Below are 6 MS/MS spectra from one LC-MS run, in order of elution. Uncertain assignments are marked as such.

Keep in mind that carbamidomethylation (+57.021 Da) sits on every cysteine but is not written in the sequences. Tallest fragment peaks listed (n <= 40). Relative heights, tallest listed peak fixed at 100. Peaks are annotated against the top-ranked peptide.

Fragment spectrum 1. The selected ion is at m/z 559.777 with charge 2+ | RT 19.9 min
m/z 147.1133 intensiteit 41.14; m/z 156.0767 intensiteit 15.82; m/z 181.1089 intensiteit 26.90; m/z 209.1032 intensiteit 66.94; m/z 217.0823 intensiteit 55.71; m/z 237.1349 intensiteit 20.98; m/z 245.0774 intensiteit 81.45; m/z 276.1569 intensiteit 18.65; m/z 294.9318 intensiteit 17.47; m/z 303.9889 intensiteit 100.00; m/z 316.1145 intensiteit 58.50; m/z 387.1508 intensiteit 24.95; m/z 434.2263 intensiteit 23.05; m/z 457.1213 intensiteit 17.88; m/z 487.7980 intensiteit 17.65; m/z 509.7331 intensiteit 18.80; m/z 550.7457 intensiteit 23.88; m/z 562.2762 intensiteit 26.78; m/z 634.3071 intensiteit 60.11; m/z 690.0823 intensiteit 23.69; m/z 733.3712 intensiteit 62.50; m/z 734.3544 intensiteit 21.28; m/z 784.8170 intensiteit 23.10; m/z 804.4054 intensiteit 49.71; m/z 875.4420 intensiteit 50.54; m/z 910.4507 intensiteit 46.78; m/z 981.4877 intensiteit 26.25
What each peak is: y1 +K (147.1133) | y8 (910.4507) | y9 +A (981.4877) | b2 +HA (209.1032) | a2 (181.1089)
Suggested sequence: HAAEGEIYTK, probability 70%
Further peaks fit a co-eluting peptide: DEAAVAEGTEK (2+, m/z 560.26): b2 (245.0774) | y2 (276.1569) | b3 (316.1145) | b4 (387.1508) | y4 (434.2263) | y6 (634.3071) | y7 (733.3712) | y8 (804.4054) | y9 (875.4420)

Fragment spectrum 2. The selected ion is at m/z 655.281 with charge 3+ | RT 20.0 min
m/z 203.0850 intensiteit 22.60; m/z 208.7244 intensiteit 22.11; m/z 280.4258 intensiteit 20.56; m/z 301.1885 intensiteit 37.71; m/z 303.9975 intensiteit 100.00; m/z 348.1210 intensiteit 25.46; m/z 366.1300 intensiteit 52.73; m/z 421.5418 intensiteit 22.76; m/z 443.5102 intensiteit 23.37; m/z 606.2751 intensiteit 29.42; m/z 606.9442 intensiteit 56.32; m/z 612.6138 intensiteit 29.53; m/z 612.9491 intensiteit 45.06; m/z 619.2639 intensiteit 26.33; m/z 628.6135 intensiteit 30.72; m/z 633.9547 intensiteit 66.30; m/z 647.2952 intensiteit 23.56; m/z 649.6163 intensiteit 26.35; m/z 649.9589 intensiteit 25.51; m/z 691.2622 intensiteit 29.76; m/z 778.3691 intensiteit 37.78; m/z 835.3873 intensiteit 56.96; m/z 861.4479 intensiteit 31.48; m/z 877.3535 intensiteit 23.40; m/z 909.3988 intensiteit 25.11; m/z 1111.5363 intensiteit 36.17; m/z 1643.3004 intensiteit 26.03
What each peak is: y7 (861.4479) | y9 +SY (1111.5363) | y13^2+ (778.3691) | y14^2+ +N (835.3873) | p-17^3+ (649.6163)
Suggested sequence: M(ox)M(ox)NGSHYSYSENRVEK, probability 90%
Mods: oxidation on M1 and oxidation on M2
Bond coverage: 4 of 15
Order taken from the database: G4-Y7, S8-Y9, S10-K16

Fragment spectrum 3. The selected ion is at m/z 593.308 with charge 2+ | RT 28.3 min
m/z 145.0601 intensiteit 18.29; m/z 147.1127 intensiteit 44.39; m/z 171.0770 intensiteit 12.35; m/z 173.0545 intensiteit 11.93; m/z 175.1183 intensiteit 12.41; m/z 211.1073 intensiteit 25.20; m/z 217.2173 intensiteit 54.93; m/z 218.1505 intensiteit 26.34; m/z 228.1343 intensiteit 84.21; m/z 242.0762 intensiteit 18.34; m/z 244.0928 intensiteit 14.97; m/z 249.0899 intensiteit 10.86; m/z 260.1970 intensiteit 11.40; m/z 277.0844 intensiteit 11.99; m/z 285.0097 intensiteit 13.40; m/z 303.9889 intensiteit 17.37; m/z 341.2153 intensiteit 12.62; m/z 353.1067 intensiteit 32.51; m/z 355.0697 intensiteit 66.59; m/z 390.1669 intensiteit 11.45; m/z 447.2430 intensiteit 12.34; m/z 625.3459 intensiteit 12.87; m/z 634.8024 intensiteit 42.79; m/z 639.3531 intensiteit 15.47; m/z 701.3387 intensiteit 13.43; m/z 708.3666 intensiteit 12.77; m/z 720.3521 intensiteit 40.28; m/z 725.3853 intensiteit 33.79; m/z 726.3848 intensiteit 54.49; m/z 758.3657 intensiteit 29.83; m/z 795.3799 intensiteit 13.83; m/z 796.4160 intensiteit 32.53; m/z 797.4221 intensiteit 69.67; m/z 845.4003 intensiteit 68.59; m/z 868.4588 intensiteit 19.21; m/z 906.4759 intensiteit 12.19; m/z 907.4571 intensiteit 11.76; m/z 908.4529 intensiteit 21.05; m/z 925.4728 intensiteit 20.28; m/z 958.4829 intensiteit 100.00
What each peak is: y1 +K (147.1127) | y6 (701.3387) | y7 +G (758.3657) | y8 +S (845.4003) | y9 +L (958.4829) | b2 +VQ (228.1343) | b3 +L (341.2153) | b2-17 (211.1073)
Suggested sequence: VQLSGPQEAEK, probability 80%

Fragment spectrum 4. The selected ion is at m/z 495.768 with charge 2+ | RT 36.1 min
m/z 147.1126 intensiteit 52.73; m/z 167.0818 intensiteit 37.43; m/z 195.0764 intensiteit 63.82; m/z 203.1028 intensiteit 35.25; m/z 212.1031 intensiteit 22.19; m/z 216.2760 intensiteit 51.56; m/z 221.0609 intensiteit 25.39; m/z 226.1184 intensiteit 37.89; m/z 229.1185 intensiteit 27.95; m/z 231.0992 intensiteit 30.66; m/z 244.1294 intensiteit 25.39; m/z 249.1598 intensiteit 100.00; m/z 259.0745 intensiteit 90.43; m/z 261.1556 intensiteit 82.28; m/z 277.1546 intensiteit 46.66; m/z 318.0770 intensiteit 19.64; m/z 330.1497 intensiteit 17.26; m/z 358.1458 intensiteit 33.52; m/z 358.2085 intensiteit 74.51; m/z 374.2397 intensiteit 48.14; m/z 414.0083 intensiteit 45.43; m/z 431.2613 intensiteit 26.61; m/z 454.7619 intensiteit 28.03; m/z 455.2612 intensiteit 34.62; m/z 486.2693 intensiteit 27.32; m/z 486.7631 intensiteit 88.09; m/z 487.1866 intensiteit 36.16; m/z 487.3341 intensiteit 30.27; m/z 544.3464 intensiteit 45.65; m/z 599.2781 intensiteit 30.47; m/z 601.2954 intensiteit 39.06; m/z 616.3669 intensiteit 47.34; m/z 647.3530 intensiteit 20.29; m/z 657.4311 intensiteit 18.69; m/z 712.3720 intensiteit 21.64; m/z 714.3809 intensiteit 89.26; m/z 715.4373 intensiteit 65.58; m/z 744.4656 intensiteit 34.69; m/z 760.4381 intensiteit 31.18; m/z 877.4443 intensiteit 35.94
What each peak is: y1 +K (147.1126) | y2 +N (261.1556) | y3 +P (358.2085) | y5 +GA (486.2693) | y6 +D (601.2954) | y7 +L (714.3809) | y8 +Y (877.4443) | b2 +IY (277.1546) | y2-17 (244.1294) | b7-18 (712.3720) | a2 (249.1598) | p-18^2+ (486.7631) | int GAP (226.1184)
Suggested sequence: IYLDGAPNK, probability 95%
Mods: none
Bond coverage: 7 of 8
Order taken from the database: G5-A6

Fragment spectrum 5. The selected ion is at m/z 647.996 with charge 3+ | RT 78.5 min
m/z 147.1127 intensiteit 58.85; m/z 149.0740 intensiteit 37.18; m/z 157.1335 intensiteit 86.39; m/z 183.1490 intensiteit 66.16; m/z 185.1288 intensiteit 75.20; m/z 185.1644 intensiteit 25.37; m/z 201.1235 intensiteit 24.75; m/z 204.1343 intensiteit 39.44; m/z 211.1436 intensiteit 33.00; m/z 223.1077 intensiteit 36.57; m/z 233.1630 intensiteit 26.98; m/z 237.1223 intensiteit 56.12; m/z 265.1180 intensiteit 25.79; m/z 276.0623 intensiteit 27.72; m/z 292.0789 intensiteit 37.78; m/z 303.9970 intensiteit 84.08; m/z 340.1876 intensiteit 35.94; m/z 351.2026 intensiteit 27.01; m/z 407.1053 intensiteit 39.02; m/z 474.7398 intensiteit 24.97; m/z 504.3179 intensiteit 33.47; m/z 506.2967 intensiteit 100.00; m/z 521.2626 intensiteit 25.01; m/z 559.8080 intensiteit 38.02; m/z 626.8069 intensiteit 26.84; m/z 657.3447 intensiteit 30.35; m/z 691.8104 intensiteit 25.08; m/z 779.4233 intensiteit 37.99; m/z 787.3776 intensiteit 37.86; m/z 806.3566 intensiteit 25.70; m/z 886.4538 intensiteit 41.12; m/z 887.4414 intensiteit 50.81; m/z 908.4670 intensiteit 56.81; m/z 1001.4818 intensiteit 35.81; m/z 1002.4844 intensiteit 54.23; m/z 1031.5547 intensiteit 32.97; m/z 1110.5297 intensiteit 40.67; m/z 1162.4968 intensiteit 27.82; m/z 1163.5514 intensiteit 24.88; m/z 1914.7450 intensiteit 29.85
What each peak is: y1 +K (147.1127) | y4 +PVY (506.2967) | y7 +SSV (779.4233) | y8 +E (908.4670) | y10^2+ +PI (559.8080) | b2 +TY (265.1180) | b10 (1163.5514) | b7-18 (806.3566) | a2 (237.1223) | int PIE (340.1876)
Suggested sequence: TYTDELTPIESSVPVYK, probability 90%
Mods: none
Bond coverage: 6 of 16
Order taken from the database: T1-Y2, T3-T7, P8-I9, S11-V13, P14-Y16

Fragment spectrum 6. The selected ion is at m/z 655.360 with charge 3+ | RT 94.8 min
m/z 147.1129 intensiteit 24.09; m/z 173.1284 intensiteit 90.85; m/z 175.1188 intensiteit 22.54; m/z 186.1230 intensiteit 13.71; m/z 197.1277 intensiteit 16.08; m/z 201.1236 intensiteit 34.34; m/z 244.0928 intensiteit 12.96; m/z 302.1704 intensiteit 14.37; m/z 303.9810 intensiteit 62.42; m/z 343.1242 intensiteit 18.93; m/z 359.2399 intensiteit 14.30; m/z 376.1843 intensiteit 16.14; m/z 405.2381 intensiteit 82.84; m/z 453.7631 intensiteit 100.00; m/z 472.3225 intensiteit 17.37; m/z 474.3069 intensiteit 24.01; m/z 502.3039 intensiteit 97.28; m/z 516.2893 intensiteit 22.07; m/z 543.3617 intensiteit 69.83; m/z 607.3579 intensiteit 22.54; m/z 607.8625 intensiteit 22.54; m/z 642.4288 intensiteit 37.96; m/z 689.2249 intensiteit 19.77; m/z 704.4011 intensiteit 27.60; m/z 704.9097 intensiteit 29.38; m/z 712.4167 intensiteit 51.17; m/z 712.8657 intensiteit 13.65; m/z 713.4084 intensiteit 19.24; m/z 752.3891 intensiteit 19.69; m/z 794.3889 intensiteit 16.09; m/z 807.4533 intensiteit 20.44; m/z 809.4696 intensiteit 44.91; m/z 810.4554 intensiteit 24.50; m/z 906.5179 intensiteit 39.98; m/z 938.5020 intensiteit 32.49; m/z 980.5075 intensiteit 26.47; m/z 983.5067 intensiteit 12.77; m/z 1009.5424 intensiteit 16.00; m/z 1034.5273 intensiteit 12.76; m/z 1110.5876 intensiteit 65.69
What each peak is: y1 +R (175.1188) | y4 +PPF (516.2893) | y6 +PV (712.4167) | y7 +P (809.4696) | y7^2+ (405.2381) | y8 +P (906.5179) | y8^2+ (453.7631) | y11^2+ +PPI (607.3579) | y13^2+ +PP (704.4011) | b4-18 (343.1242) | int PPPPI (502.3039) | y11^2+ isotope (607.8625)
Suggested sequence: DASSPVPPPPIPPPVPPFR, probability 90%
Mods: none
Bond coverage: 7 of 18
Order taken from the database: D1-V6, P9-I11, P14-V15, P16-F18

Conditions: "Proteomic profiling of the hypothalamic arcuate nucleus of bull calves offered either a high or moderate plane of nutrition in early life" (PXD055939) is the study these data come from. The sample was taken from Bos taurus. Experimental condition: material: hypothalamic arcuate nucleus. Protease for the digest: trypsin. Fragmentation was carried out by HCD, with Q Exactive HF as the instrument.